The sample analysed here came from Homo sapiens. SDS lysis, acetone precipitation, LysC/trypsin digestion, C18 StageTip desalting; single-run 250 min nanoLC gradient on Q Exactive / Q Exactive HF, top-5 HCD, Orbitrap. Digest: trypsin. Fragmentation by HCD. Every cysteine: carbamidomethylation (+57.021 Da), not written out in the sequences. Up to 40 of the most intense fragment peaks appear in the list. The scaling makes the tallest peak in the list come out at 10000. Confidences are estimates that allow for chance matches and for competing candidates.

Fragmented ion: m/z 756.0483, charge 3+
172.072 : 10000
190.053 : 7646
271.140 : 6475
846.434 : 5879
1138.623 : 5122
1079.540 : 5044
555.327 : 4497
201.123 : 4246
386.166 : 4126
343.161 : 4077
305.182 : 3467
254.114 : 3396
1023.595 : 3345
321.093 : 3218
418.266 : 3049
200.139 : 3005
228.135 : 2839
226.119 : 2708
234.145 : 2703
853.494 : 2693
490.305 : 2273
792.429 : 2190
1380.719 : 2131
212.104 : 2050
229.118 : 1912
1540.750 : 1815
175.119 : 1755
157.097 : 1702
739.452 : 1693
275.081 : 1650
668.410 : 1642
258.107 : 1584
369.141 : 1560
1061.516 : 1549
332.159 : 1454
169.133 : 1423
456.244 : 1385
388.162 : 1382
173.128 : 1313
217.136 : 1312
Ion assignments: 234.15 (y_2) | 305.18 (y_3) | 418.27 (y_4) | 555.33 (y_5) | 668.41 (y_6) | 739.45 (y_7) | 853.49 (y_8) | 1023.60 (y_10) | 1138.62 (y_11) | 1380.72 (y_13) | 1540.75 (y_14) | 172.07 (b_2) | 271.14 (b_3) | 386.17 (b_4) | 201.12 (y_4-NH3 2+) | 254.11 (b_3-NH3) | 369.14 (b_4-NH3) | 157.10 (internal GV) | 200.14 (internal IN-CO) | 228.14 (internal IN) | 229.12 (internal DI) | 275.08 (internal CN) | 343.16 (internal DIN) | 456.24 (internal DINI)
Assignment: NGVDINICNQN(deam)GLNALHLASK (0.98)
Modifications: deamidation on N11
Precursor error: +2.6 ppm
Observed mass: 2265.123 Da
Residues the ladder does not order: N1-G2, I5-I7, N9-Q10, G12-L13, S20-K21